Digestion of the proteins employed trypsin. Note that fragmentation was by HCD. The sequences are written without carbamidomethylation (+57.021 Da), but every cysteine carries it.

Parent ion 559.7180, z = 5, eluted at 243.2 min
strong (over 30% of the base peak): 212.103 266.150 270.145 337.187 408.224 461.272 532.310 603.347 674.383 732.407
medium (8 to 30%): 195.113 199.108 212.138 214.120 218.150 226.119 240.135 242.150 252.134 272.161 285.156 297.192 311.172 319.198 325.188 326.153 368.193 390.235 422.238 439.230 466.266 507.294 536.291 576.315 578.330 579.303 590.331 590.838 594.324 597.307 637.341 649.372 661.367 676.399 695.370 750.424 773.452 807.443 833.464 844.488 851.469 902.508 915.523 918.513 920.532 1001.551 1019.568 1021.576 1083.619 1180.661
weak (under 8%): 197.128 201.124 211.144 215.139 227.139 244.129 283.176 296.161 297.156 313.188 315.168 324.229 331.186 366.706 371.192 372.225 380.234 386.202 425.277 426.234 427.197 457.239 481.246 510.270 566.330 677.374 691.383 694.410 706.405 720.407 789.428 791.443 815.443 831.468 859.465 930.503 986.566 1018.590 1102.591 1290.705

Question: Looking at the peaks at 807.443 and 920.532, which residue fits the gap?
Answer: A difference of 113.089 is observed; it matches leucine or isoleucine (L/I), residue mass 113.084.

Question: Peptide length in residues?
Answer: Residues: 31.

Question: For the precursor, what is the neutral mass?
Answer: 2793.554 Da, from (m/z − 1.00728) × 5.

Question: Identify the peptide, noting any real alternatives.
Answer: AVTPPMPLLTPATPGGLPPAAAVAAAAATAK
Posterior probability: 0.99

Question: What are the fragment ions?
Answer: 674.383 [y8] | 603.347 [y7] | 532.310 [y6] | 212.103 [int(PGG)] | 408.224 [int(PPAAA)] | 461.272 [y5] | 266.150 [int(PPA)] | 337.187 [int(PPAA)] | 270.145 [int(TPA)] | 773.452 [y9] | 325.188 [int(PGGL)] | 590.838 [y14 2+] | 507.294 [int(PPAAAV)] | 649.372 [int(PPMPLL)] | 319.198 [y3] | 326.153 [int(PPM)] | 272.161 [b3] | 390.235 [y4] | 597.307 [b6] | 466.266 [b5] | 536.291 [int(PPMPL)] | 1021.576 [b10] | 218.150 [y2] | 844.488 [y10] | 240.135 [int(PAA)] | 807.443 [b8] | 1083.619 [y13] | 311.172 [int(PAAA)] | 1180.661 [y14] | 252.134 [int(TPA-H2O)] | 920.532 [b9] | 242.150 [int(AAV)] | 226.119 [int(AAT-H2O)] | 285.156 [int(AAAA)] | 214.120 [int(AAA)] | 915.523 [y11] | 422.238 [int(PGGLP)] | 986.566 [y12] | 201.124 [y2-NH3] | 789.428 [b8-H2O] | 425.277 [int(PLLT)] | 324.229 [int(PLL)] | 313.188 [int(AAAV)] | 1290.705 [b13] | 371.192 [int(TPAT)] | 244.129 [int(AAT)] | 372.225 [y4-H2O] | 315.168 [int(AAAT)] | 296.161 [int(TPP)]

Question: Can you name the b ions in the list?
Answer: b3, b5, b6, b8, b9, b10 and b13.

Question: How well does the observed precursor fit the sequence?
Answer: m/z (calc) = 559.7165; error = +2.6 ppm.

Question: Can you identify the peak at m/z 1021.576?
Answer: It is b10 at m/z 1021.576: the first 10 residues (AVTPPMPLLT), charge 1+.